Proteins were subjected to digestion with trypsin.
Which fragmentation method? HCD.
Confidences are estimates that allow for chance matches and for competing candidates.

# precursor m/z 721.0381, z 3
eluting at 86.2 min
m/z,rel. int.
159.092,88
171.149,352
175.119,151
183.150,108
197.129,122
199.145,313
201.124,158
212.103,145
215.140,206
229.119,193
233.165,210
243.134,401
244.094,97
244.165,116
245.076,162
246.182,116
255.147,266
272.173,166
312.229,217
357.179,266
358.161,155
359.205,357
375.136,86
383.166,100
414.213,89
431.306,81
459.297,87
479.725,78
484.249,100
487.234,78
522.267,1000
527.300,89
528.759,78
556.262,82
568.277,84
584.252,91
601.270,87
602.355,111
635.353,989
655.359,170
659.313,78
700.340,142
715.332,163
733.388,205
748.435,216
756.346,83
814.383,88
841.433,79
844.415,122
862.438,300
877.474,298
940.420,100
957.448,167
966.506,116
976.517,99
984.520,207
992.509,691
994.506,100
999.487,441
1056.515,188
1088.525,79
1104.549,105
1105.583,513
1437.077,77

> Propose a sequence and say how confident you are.
IENPNFQNVLDEILYSPR [high]

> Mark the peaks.
522.267	y4
635.353	y5
992.509	y8
1105.583	y9
243.134	b2
359.205	y3
877.474	y7
357.179	b3
255.147	y2-NH3
748.435	y6
215.140	a2
229.119	internal-LD
1056.515	b9
957.448	b8
272.173	y2
715.332	b6
245.076	internal-DE
201.124	internal-LD-CO
358.161	internal-LDE
175.119	y1
212.103	internal-NP
700.340	internal-PNFQNV
940.420	b8-NH3
244.094	internal-EN
568.277	b5
487.234	internal-PNFQ
Likely co-fragmented peptide: VVLFIGSPLEEIEMNELVK/3 at m/z 720.40, with b2 199.145, y2 246.182, b3 312.229, b4 459.297, y5 602.355, y6 733.388, y7 862.438